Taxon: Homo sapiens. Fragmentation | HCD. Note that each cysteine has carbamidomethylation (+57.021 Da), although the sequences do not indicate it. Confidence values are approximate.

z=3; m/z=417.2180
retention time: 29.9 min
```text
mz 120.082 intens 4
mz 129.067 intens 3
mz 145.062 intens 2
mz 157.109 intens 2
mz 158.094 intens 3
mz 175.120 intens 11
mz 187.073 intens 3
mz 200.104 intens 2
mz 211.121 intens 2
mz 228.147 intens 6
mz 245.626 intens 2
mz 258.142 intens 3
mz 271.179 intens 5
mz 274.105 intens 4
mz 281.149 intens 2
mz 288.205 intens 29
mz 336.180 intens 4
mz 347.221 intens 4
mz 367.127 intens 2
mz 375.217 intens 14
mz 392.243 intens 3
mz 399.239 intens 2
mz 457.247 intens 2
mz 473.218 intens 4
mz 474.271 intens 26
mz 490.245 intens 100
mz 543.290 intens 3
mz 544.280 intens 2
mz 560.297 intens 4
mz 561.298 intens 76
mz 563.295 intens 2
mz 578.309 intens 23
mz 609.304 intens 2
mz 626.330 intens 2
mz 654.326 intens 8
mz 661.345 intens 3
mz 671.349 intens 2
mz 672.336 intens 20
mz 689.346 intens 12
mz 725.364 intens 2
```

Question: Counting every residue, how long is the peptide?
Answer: Length: 11 residues.

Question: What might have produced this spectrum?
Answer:
- RAFDAQSGELR [confident, 99%]

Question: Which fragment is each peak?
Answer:
- 120.082: imm(F)
- 145.062: int SG
- 157.109: y1-H2O
- 158.094: y1-NH3
- 175.120: y1
- 187.073: int DA
- 200.104: int AQ
- 211.121: b2-NH3
- 228.147: b2
- 245.626: b4++
- 271.179: y2-NH3
- 274.105: int SGE
- 288.205: y2
- 336.180: y6-H2O++
- 347.221: a3
- 375.217: b3
- 399.239: y3-H2O
- 457.247: y4-NH3
- 473.218: b4-NH3
- 474.271: y4
- 490.245: b4
- 543.290: y5-H2O
- 544.280: y5-NH3
- 561.298: y5
- 661.345: a6
- 671.349: y6-H2O
- 672.336: y6-NH3
- 689.346: b6

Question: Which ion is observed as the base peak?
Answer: m/z 490.245: b4, the first 4 residues (RAFD), charge 1+.

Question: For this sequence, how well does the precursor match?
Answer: theoretical_mz=417.2143; error=+8.8 ppm.

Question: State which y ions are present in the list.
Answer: y1, y2, y4 and y5.

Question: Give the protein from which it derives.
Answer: WD repeat-containing protein 86 (WDR86, Q86TI4), residues 298 to 308.